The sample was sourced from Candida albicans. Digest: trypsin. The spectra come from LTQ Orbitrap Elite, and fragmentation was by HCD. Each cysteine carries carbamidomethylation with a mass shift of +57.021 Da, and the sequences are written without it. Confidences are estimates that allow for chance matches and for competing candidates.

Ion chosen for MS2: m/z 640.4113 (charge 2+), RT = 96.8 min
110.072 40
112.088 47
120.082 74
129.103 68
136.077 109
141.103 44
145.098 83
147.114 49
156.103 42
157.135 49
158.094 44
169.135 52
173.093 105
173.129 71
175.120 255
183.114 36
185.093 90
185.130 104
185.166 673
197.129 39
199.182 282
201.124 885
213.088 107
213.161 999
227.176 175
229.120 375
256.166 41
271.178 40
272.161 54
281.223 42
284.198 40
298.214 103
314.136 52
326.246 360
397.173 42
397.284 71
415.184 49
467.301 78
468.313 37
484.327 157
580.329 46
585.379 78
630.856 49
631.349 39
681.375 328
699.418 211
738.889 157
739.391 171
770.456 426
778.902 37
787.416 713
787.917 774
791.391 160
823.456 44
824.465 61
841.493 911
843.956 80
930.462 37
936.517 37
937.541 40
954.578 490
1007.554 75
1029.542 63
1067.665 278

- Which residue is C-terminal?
  Arginine, R.

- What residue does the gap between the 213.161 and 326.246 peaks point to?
  With a residue mass of 113.084, leucine or isoleucine (L/I) matches the gap of 113.085.

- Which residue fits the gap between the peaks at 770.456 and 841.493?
  Spacing 71.037 -> alanine (A), residue mass 71.037.

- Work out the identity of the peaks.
  213.161 is b2, 841.493 is y8, 185.166 is a2, 954.578 is y9, 770.456 is y7, 326.246 is b3, 199.182 is internal-II-CO, 1067.665 is y10, 175.120 is y1, 699.418 is y6, 227.176 is internal-II, 484.327 is y4, 185.130 is internal-IA, 298.214 is internal-IIA, 467.301 is y4-NH3, 585.379 is y5, 397.284 is internal-VIIA, 824.465 is y8-NH3, 169.135 is internal-PV-CO, 157.135 is internal-IA-CO, 112.088 is Imm-R-NH3, 158.094 is y1-NH3, 256.166 is internal-IAA, 271.178 is y2-NH3, 197.129 is internal-PV

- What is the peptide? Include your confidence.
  {"LVIIAANTPVLR": "firm"}

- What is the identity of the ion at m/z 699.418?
  Ion: y6. m/z: 699.418. Corresponds to the last 6 residues (NTPVLR), charge 1+.